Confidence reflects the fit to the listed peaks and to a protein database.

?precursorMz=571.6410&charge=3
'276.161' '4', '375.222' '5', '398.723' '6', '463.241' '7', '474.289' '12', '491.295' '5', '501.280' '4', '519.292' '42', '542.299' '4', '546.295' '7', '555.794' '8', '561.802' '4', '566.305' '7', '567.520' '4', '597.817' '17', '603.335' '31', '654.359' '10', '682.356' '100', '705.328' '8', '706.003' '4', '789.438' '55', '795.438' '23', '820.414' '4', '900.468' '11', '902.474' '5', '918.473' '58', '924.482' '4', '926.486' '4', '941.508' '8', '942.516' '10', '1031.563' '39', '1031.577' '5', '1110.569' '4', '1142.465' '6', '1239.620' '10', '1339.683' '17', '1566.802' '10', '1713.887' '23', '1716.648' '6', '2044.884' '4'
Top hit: KFSGVYLEK(cm)EVVEK - moderate, 75%
Observed mass: 1711.901 Da
Fragment assignments: y3 = 375.222 | y4 = 474.289 | a5 = 491.295 | b5-H2O = 501.280 | b5 = 519.292 | b9²⁺ = 555.794 | y9²⁺ = 597.817 | y5 = 603.335 | a6 = 654.359 | b6 = 682.356 | y6 = 789.438 | b7 = 795.438 | y7-H2O = 900.468 | y7 = 918.473 | b8 = 924.482 | y8 = 1031.563 | b9 = 1110.569 | b10 = 1239.620 | b13 = 1566.802

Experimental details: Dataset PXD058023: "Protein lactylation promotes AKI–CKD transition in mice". Source organism: Mus musculus. Conditions of this sample: material: kidney. Digestion enzyme: trypsin. The mass spectrometer used for acquisition was timsTOF Pro. The peak lists were processed by MaxQuant, which moves fragments of known charge to their 1+ m/z.